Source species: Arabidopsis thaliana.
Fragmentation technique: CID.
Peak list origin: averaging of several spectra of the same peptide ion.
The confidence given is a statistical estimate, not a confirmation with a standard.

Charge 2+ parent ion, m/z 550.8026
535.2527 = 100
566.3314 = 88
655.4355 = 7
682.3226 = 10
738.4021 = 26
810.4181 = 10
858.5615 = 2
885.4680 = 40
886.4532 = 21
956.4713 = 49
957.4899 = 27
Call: [iTRAQ4plex]-AFGDFQK[iTRAQ4plex]
Certainty: likely, 70%
Runners-up: [iTRAQ4plex]-AFGN[Deamidated]FQK[iTRAQ4plex] - long shot, 20%
Different peptides fit this precursor.
What each peak is for the leading candidate: 535.2527 = b4 | 566.3314 = y3 | 682.3226 = b5 | 738.4021 = y5 | 810.4181 = b6 | 885.4680 = y6